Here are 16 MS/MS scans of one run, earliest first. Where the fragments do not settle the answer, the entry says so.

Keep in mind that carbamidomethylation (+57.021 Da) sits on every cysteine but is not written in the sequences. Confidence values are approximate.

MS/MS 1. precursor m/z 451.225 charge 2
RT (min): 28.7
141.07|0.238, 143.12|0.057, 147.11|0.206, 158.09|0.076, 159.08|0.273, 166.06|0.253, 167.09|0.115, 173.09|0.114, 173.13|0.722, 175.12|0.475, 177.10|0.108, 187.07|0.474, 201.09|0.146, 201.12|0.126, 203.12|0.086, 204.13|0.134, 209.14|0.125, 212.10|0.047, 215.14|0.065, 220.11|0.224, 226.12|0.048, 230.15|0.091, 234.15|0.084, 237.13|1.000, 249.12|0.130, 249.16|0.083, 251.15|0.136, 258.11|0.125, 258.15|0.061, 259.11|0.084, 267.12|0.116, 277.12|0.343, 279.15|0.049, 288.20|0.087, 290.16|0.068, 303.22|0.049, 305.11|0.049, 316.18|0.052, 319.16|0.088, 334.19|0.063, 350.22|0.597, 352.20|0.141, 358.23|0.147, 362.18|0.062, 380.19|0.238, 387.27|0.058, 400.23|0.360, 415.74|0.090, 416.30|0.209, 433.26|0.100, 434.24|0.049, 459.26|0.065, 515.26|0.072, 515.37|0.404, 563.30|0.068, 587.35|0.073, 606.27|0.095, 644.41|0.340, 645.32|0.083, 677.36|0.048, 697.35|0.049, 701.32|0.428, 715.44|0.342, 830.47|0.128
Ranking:
1) SLGEDPQR, strong, 90%
Share of listed intensity explained: 23% | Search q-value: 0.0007 | Protein: GTP cyclohydrolase 1 (Gch1, P22288) | Measured neutral mass: 900.435 Da
Fragment annotation:
ion	m/z
y1-NH3	158.09
a2	173.13
y1	175.12
b2	201.12
a3	230.15
y4-H2O^2+	249.12
b3	258.15
y3	400.23
y4	515.26
y6	701.32
Likely co-fragmented peptide: ADAEVLRK, 2+, precursor 451.26. Ions: y1 147.11, b2 187.07, b3 258.11, y2 303.22, y3 416.30, y4 515.37, y5 644.41, y6 715.44

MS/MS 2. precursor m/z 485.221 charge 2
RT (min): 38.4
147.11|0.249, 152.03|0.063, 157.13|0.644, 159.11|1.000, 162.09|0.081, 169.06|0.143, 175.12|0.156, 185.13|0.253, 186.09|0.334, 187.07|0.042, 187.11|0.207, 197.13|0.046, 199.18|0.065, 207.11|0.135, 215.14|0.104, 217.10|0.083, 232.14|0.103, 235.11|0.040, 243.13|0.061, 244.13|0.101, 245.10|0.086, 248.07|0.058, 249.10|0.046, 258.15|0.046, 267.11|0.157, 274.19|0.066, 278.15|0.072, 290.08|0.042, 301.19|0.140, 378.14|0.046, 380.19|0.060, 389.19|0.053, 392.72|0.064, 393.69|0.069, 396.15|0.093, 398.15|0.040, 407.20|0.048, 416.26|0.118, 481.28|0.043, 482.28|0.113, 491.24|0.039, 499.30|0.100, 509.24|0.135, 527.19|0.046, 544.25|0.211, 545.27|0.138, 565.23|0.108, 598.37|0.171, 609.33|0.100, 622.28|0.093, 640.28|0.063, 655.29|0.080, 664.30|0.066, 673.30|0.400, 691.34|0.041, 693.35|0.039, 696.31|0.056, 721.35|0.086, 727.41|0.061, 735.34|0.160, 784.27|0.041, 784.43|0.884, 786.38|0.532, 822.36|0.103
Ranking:
1) FSAVCEEK, strong, 90%
Share of listed intensity explained: 11% | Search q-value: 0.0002 | Measured neutral mass: 968.427 Da
Fragment annotation:
ion	m/z
y1	147.11
a2	207.11
b2-H2O	217.10
b2	235.11
y2-H2O	258.15
y4	565.23
y5	664.30
y6	735.34
y7	822.36

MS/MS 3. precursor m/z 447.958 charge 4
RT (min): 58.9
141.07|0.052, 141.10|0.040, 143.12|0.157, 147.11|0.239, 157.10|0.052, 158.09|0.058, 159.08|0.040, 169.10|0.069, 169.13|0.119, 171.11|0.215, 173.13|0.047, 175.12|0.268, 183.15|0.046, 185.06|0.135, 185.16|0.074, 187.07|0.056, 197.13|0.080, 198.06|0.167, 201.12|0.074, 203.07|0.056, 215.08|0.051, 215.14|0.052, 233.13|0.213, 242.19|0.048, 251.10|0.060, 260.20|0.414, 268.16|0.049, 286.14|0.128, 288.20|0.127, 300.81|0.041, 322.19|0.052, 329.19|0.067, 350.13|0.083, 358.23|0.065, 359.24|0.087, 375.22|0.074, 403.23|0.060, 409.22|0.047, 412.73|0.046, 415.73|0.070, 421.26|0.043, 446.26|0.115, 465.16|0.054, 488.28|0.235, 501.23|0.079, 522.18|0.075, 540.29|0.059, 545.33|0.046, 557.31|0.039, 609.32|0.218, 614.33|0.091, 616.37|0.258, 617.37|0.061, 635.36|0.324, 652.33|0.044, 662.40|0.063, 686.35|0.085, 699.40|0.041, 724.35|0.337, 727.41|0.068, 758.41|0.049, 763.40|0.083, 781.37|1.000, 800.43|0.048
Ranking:
1) DDTMHETEDVKEAIR, strong, 90%
Share of listed intensity explained: 16% | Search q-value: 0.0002 | Measured neutral mass: 1787.803 Da
Fragment annotation:
ion	m/z
y1-NH3	158.09
y1	175.12
a2	203.07
y2	288.20
y6^2+	358.23
y3	359.24
y4	488.28
y5	616.37

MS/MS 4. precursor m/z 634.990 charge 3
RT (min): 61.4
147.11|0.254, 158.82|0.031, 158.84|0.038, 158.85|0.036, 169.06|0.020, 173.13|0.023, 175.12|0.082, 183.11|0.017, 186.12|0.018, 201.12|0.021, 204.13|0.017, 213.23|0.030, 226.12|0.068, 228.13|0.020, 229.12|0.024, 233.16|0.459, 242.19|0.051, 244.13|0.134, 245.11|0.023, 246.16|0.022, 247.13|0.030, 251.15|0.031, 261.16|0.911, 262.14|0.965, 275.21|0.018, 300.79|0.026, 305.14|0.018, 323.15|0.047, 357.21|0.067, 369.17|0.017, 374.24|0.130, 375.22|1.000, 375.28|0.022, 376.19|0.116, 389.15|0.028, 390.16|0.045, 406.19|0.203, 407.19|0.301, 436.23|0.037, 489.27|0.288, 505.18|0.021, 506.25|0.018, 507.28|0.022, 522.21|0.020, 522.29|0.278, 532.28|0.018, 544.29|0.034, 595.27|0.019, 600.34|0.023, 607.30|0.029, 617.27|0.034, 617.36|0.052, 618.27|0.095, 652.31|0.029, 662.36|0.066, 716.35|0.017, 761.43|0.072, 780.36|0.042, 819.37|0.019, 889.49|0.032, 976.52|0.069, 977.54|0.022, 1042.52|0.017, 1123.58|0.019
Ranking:
1) GQHLSEQFSQVNCLKK, very strong, 99%
Share of listed intensity explained: 25% | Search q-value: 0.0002 | Protein: Glutathione S-transferase theta-2 (Gstt2, P30713) | Measured neutral mass: 1901.948 Da
Fragment annotation:
ion	m/z
y1	147.11
b2-NH3	169.06
b5^2+	262.14
y2	275.21
b3-H2O	305.14
b3	323.15
b4	436.23
b6	652.31
y5	662.36
y6	761.43
b7	780.36
y7	889.49
y8	976.52
y9	1123.58

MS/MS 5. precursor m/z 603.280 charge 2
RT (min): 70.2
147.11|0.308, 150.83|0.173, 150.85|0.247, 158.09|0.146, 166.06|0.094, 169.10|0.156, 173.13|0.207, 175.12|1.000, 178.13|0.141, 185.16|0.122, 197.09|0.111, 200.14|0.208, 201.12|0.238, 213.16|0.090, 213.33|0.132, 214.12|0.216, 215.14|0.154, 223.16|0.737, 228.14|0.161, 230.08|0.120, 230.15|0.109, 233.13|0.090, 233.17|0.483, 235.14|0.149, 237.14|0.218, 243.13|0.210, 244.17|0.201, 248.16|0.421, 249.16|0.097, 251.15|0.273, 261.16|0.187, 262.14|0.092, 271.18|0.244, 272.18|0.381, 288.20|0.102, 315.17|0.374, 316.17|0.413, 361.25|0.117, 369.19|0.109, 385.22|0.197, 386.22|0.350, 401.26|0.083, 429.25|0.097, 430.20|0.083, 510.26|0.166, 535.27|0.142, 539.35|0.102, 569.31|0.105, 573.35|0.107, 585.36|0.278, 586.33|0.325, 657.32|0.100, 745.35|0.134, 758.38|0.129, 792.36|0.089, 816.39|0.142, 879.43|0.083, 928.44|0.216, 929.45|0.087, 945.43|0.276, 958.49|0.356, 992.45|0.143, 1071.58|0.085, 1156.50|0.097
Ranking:
1) VNSM[Oxidation]TFTFDK, strong, 90%
Share of listed intensity explained: 11% | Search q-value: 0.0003 | Protein: Nodal modulator 1 (Nomo1, D3ZSA9) | Measured neutral mass: 1204.545 Da
Fragment annotation:
ion	m/z
y1	147.11
b2-NH3	197.09
b2	214.12
y2	262.14
y4	510.26
y5	657.32
y6	758.38
y8-CH4SO	928.44
y8	992.45

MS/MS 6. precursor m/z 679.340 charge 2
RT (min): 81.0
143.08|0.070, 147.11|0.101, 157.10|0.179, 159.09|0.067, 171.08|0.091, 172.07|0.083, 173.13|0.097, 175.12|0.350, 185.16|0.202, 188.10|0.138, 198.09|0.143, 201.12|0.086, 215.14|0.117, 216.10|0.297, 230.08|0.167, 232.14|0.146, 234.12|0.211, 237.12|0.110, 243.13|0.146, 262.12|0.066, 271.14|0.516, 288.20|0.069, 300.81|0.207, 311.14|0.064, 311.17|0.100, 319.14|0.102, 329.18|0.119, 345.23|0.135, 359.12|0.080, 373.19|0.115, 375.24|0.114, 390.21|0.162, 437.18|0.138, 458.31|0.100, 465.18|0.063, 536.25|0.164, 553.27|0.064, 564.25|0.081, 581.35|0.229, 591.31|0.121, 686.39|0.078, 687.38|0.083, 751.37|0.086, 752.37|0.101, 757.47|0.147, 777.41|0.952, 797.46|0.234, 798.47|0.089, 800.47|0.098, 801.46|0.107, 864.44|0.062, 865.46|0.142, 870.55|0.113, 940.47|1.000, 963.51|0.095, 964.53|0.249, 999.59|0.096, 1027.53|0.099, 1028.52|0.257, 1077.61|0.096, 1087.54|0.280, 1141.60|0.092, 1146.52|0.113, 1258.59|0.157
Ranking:
1) VGNFYVSSESIR, very strong, 99%
Share of listed intensity explained: 36% | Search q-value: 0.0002 | Protein: Phosphoinositide-3-kinase adaptor protein 1 (Pik3ap1, F1M784) | Measured neutral mass: 1356.665 Da
Fragment annotation:
ion	m/z
b2	157.10
y1	175.12
b3	271.14
y2	288.20
internal GNF	319.14
y3	375.24
b5-NH3	564.25
y5	591.31
y7	777.41
y8	940.47
y9	1087.54

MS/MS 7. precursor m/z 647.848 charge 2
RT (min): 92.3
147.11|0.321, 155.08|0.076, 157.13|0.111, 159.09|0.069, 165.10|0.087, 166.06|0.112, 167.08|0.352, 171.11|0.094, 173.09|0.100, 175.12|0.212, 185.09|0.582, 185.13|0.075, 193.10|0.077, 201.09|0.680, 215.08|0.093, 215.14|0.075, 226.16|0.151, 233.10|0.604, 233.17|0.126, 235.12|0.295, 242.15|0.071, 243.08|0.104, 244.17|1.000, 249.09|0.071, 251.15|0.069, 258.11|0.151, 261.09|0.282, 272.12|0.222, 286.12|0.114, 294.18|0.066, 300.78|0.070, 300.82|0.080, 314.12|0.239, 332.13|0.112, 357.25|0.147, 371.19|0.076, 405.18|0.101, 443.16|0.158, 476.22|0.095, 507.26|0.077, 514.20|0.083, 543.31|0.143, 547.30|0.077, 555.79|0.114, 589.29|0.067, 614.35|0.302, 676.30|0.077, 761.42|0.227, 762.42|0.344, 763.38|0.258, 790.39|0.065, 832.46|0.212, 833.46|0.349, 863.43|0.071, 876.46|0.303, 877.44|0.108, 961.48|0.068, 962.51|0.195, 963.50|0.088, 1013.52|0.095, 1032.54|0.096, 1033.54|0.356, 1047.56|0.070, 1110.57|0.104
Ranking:
1) ALPHITDVSWR, strong, 90%
Share of listed intensity explained: 13% | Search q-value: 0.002 | Protein: COMM domain-containing protein 3 (Commd3, Q6P9U3) | Measured neutral mass: 1293.681 Da
Fragment annotation:
ion	m/z
a2	157.13
imm W	159.09
y1	175.12
b2	185.13
y8^2+	507.26
y4	547.30
y9^2+	555.79
y6	763.38
y7	876.46
y8	1013.52
y9	1110.57

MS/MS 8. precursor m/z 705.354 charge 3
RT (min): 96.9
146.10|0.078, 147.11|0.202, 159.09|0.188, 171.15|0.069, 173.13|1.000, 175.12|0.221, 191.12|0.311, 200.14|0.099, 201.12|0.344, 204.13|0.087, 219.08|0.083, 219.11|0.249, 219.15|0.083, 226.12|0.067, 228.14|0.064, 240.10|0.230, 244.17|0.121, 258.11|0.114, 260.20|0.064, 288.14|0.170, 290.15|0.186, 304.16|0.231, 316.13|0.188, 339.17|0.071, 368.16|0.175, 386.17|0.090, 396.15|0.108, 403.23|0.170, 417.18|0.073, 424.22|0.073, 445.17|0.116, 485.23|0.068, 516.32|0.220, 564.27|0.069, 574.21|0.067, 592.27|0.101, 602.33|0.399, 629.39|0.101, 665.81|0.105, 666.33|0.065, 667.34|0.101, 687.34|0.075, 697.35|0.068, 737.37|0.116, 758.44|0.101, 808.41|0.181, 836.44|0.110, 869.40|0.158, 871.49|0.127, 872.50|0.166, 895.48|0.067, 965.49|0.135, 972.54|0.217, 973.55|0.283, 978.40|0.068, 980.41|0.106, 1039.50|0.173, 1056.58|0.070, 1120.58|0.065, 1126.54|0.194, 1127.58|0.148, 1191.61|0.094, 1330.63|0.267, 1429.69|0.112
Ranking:
1) SIEQQVVGFSGLSDDKNYK, very strong, 99%
Share of listed intensity explained: 31% | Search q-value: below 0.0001 | Protein: BAG family molecular chaperone regulator 5 (Bag5, Q5QJC9) | Measured neutral mass: 2113.040 Da
Fragment annotation:
ion	m/z
y1	147.11
a2	173.13
b2	201.12
internal EQQ-H2O	368.16
internal EQQ	386.17
y3	424.22
internal EQQV	485.23
y12^2+	665.81
y5	667.34
y7	869.40
y9	1039.50
y10	1126.54
y12	1330.63
y13	1429.69
Likely co-fragmented peptide: AFAM[Oxidation]TNQILVER, 2+, precursor 704.87. Ions: y1 175.12, b2 219.11, b3 290.15, y2 304.16, y3 403.23, y5 629.39, y8 972.54

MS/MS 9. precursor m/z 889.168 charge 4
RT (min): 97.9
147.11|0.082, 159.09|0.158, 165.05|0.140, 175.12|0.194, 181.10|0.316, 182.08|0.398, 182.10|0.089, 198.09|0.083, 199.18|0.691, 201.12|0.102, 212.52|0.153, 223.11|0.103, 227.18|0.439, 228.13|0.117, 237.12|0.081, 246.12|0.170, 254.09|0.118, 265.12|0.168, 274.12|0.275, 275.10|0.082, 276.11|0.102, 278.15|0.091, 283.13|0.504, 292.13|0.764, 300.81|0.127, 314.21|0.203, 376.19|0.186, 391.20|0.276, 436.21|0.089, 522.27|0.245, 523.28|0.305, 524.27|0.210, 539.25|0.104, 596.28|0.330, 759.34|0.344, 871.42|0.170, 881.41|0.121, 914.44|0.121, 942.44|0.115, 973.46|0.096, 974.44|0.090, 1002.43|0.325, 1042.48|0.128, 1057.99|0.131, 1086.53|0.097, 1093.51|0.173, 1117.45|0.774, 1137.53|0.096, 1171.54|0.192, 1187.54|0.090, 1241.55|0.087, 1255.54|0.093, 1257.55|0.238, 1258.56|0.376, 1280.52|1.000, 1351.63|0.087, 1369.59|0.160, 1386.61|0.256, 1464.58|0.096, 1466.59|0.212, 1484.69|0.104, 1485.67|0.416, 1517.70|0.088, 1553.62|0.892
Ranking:
1) RAVANCQAAQGQYVHTGSSGAASTQSLFTASYTY, strong, 90%
Share of listed intensity explained: 14% | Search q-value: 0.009 | Protein: Fructose-bisphosphate aldolase B (Aldob, P00884) | Measured neutral mass: 3552.643 Da
Fragment annotation:
ion	m/z
y1	182.08
y2-H2O	265.12
y2	283.13
b8^2+	436.21
b8	871.42
b9	942.44
b21^2+	1057.99
b22^2+	1093.51
b24^2+	1187.54
b27^2+	1351.63
b14	1517.70

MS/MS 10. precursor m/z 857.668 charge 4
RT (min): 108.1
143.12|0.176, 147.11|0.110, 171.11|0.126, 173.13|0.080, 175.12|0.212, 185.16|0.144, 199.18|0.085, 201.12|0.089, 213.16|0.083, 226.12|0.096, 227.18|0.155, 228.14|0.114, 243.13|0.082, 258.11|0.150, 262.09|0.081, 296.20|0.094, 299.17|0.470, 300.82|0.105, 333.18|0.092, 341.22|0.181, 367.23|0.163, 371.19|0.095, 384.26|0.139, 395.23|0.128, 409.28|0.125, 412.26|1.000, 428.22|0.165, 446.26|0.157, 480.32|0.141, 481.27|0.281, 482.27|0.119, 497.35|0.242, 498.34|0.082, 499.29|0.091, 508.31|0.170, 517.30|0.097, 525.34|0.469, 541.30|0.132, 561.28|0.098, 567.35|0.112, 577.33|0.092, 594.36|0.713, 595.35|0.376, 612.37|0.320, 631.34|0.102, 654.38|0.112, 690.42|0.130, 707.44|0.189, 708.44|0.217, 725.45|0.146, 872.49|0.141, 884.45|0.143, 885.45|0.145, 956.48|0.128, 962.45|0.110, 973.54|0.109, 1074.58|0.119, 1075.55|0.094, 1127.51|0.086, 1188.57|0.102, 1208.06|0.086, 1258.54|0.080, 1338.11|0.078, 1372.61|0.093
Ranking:
1) AVQELLVTCGEDTADRPEM[Oxidation]PIFQHIGYGHK, strong, 90%
Share of listed intensity explained: 16% | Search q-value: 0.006 | Protein: Cytochrome P450 2D3 (Cyp2d3, P12938) | Measured neutral mass: 3426.643 Da
Fragment annotation:
ion	m/z
a2	143.12
y1	147.11
b2	171.11
b3	299.17
b4	428.22
b5	541.30
y5	561.28
b6	654.38
b25^3+	956.48
y16-NH3^2+	962.45
y23^2+	1338.11

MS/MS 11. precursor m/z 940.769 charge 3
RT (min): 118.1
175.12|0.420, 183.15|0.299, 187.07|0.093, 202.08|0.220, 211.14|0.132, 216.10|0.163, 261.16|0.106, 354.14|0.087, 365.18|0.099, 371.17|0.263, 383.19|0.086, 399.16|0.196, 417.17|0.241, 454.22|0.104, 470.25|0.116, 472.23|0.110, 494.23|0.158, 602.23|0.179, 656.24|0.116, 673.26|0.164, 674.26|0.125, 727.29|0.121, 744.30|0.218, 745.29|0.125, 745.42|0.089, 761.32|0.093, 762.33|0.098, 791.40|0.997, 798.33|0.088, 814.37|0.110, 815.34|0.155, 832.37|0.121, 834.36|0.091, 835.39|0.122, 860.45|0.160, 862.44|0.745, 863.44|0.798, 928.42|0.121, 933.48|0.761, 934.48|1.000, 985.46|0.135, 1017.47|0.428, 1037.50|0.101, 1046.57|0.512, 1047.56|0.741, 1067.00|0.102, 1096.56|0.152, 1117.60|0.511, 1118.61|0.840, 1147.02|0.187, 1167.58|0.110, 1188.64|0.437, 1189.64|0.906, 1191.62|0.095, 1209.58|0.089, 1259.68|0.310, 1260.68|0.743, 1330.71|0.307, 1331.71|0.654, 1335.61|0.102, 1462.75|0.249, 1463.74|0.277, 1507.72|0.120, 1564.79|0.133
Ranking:
1) VSMPICVGATAMQCM[Oxidation]AHVDGELATVR, weak, 55%
2) VSMPICVGATAM[Oxidation]QCMAHVDGELATVR, very weak, 30%
The fragments leave the site open.
Protein: 2-Hydroxyacid oxidase 1 (Hao1, B0BNF9) | Measured neutral mass: 2819.285 Da
Fragment annotation, taking the likeliest candidate:
ion	m/z
y1	175.12
y7	745.42
y8	860.45
y19-CH4SO^2+	985.46
y19^2+	1017.47
y20^2+	1067.00
y10	1096.56
y21^2+	1147.02
Likely co-fragmented peptide: NSNTMAAAALAAPSLGFDR, 2+, precursor 939.46. Ions: b2 202.08, b4 417.17, y4 494.23, b8 761.32, y7 791.40, b9 832.37, y8 862.44, y9 933.48, y10 1046.57, y11 1117.60, y12 1188.64, y13 1259.68, y14 1330.71

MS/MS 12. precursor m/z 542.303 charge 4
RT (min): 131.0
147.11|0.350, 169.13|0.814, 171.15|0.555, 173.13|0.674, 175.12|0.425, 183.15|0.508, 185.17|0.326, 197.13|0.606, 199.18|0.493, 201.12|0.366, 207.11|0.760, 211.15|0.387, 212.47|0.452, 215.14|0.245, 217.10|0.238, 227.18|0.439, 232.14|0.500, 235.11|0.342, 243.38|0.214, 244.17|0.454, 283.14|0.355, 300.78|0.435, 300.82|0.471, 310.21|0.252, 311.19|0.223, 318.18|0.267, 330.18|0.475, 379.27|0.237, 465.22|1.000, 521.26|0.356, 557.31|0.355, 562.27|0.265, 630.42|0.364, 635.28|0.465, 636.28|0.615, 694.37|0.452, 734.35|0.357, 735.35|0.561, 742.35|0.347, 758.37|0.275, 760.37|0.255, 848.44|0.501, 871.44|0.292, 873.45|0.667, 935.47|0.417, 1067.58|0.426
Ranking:
1) AAHANPPTLLLPVIHM[Oxidation]LEGR, strong, 90%
Share of listed intensity explained: 28% | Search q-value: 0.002 | Protein: Mannosyl-oligosaccharide glucosidase (Mogs, O88941) | Measured neutral mass: 2165.183 Da
Fragment annotation:
ion	m/z
y1	175.12
y2	232.14
internal LPV	310.21
b5	465.22
y5-CH4SO	557.31
b6	562.27
y6-CH4SO	694.37
b8-H2O	742.35
y6	758.37
b8	760.37
y7	871.44
b9	873.45
y9	1067.58

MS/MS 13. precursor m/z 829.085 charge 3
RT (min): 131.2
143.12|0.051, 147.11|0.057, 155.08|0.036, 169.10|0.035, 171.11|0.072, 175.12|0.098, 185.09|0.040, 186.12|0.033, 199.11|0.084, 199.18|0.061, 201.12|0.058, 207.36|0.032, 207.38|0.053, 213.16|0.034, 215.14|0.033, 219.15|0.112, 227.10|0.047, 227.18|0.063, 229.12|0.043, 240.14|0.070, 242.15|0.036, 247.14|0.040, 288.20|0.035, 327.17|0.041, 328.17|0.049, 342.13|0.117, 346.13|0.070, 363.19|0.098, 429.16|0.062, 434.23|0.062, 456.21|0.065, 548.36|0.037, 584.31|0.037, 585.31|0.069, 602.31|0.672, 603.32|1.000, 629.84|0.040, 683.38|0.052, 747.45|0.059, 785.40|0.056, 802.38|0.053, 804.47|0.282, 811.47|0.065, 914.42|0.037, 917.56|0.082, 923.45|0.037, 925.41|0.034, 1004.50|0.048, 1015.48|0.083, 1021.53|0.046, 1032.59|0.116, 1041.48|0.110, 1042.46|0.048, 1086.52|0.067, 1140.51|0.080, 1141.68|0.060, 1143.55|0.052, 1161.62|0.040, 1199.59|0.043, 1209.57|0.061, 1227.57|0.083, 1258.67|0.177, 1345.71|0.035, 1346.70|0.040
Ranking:
1) GLTM[Oxidation]LDHEQVSPEDLGAQFLIR, very strong, 99%
Share of listed intensity explained: 29% | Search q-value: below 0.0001 | Measured neutral mass: 2484.233 Da
Fragment annotation:
ion	m/z
a2	143.12
b2	171.11
y1	175.12
internal LGA	242.15
y2	288.20
internal PED	342.13
internal SPED	429.16
y4	548.36
y11^2+	629.84
y6	747.45
y7	804.47
y8	917.56
y9	1032.59
b9	1041.48
y10	1161.62
b11-H2O	1209.57
b11	1227.57
y11	1258.67
y12	1345.71

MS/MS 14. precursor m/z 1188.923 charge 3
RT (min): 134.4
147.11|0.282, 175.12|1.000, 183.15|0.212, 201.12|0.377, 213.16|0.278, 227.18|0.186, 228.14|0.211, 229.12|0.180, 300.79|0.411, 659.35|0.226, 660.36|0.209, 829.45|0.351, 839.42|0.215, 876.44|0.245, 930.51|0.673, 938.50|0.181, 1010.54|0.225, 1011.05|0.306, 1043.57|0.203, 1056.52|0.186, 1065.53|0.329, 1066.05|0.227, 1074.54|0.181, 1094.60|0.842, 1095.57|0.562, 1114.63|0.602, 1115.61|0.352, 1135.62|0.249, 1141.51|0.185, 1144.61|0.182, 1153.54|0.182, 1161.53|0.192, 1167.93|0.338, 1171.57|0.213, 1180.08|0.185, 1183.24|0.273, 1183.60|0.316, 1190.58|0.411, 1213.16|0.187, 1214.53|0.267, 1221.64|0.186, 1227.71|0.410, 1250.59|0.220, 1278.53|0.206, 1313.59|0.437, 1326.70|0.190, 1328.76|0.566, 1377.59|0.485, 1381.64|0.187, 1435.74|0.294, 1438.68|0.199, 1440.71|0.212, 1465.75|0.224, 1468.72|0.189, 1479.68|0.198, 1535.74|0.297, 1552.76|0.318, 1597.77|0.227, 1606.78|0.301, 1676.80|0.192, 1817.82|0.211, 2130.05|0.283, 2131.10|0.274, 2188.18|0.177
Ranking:
1) M[Oxidation]M[Oxidation]DEFEVNIHVPAPELQSHTIAITGLAANLDR, strong, 90%
Share of listed intensity explained: 38% | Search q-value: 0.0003 | Protein: Vigilin (Hdlbp, Q9Z1A6) | Measured neutral mass: 3563.747 Da
Fragment annotation:
ion	m/z
y1	175.12
y6	659.35
y8	829.45
y9	930.51
y19^2+	1010.54
y19^2+ M+1	1011.05
y10	1043.57
y21^2+	1094.60
y11	1114.63
y22-NH3^2+	1135.62
p-NH3^3+	1183.24
y12	1227.71
b10	1278.53
b11-CH4SO	1313.59
y13	1328.76
b11	1377.59
y21	2188.18

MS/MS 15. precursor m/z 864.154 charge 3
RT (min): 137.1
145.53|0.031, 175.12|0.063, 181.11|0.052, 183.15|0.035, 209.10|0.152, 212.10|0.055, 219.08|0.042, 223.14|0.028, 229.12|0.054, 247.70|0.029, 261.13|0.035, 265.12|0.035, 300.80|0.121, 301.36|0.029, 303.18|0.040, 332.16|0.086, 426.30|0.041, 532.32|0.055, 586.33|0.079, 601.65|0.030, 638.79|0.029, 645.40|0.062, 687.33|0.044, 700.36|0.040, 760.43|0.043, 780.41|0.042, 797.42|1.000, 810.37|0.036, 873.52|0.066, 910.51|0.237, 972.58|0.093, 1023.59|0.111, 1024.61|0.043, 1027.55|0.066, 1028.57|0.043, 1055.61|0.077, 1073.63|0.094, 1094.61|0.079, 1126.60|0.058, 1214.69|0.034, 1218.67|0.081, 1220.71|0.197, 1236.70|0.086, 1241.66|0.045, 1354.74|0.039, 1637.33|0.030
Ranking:
1) AHPLLIDIVTYLM[Oxidation]ALIPNPSVQR, very strong, 99%
Share of listed intensity explained: 75% | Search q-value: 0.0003 | Protein: Apolipoprotein B-100 (Apob, Q7TMA5) | Measured neutral mass: 2589.440 Da
Fragment annotation:
ion	m/z
y1	175.12
a2	181.11
b2	209.10
internal PN	212.10
internal M[Oxidation]A	219.08
internal ID	229.12
internal LM[Oxidation]	261.13
y2	303.18
internal LM[Oxidation]A	332.16
b5	532.32
y5	586.33
b6	645.40
y6	700.36
b7	760.43
y7-NH3	780.41
y7	797.42
b8	873.52
y8	910.51
b9	972.58
y9	1023.59
b10-H2O	1055.61
b10	1073.63
y10	1094.61
b11-H2O	1218.67
b11	1236.70
y11	1241.66
y12	1354.74

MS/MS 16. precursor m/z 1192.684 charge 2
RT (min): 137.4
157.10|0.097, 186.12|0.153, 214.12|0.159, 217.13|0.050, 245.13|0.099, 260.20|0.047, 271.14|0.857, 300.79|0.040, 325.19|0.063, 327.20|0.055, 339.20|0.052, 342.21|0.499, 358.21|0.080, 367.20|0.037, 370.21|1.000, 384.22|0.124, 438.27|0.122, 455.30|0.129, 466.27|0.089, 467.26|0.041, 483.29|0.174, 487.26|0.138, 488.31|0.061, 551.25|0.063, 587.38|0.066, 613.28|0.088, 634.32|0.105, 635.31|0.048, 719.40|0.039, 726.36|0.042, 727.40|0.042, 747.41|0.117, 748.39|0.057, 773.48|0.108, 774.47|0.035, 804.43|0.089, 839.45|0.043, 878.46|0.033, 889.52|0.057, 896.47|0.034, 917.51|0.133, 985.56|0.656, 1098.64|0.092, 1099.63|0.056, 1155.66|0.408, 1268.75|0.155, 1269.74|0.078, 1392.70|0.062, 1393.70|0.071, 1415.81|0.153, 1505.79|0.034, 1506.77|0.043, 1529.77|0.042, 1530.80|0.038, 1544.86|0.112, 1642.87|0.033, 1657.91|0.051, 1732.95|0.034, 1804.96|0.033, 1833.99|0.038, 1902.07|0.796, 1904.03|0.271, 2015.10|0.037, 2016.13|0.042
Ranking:
1) GVNVIPFLEFLGLPDSVVDILK, very strong, 99%
Share of listed intensity explained: 74% | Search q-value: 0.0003 | Protein: Protein FAM210A (Fam210a, Q5XIJ4) | Measured neutral mass: 2383.353 Da
Fragment annotation:
ion	m/z
b2	157.10
internal VN-CO	186.12
internal VN	214.12
internal PF-CO	217.13
internal PF	245.13
y2	260.20
b3	271.14
internal NVI	327.20
a4	342.21
internal IPF	358.21
b4	370.21
a5	455.30
b5-NH3	466.27
b5	483.29
internal PFLE	487.26
y5	587.38
internal PDSVVD	613.28
internal PFLEF	634.32
internal PFLEFL	747.41
y7	773.48
y9	985.56
y10	1098.64
y11	1155.66
y12	1268.75
y13	1415.81
y14	1544.86
y17	1902.07

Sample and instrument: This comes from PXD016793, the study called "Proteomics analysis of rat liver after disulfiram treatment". The sample was prepared from Rattus norvegicus. Sample conditions: strain: Sprague-Dawley; material: liver; treatment: disulfiram; dose: 100 mg/kg body weight; medium: standard diet; time: 12 weeks. Peptides were generated by digestion with trypsin. MS instrument: Q Exactive | fragmentation: HCD.